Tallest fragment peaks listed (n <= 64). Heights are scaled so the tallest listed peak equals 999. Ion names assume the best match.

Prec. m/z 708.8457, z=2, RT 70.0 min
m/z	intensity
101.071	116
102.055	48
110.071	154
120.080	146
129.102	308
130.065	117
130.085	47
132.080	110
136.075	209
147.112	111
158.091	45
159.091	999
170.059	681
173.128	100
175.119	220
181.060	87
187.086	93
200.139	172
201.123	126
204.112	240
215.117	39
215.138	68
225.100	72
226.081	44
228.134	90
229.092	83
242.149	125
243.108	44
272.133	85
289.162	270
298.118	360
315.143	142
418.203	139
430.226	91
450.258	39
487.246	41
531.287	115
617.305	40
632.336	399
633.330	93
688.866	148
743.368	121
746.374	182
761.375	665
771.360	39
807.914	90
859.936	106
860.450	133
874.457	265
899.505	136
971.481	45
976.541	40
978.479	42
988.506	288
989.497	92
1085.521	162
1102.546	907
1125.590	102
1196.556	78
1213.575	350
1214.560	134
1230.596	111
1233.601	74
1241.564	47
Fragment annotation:
* 159.091 = immonium W
* 1102.546 = y9+
* 761.375 = y6+
* 632.336 = y5+
* 298.118 = b2-NH3+
* 1213.575 = y10-NH3+
* 988.506 = y8+
* 289.162 = y2+
* 874.457 = y7+
* 175.119 = y1+
* 200.139 = int NI-CO
* 1085.521 = y9-NH3+
* 315.143 = b2+
* 418.203 = y3+
* 743.368 = y6-H2O+
* 101.071 = immonium Q
* 531.287 = y4+
* 1230.596 = y10+
* 228.134 = int NI
* 272.133 = y2-NH3+
* 229.092 = int NN
* 215.138 = int TL
* 102.055 = immonium E
* 971.481 = y8-NH3+
* 158.091 = y1-NH3+
* 243.108 = int QN
Match: WQNNIETLENR
Assignment confidence: secure
Modifications: none | Precursor error: -1.8 ppm | Matched intensity: 58% | Protein: Uncharacterized protein (MEDL_60557, A0A8S3USZ6) | Residues: 49-59 | Organism: Mytilus edulis

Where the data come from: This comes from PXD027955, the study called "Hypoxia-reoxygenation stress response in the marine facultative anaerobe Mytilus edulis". The sample was prepared from Mytilus edulis. Conditions of this sample: material: digestive gland mitochondria; extract: phosphoprotein enrichment; treatment: normoxic control. The enzyme used for digestion was trypsin. The mass spectrometer used for acquisition was Q Exactive.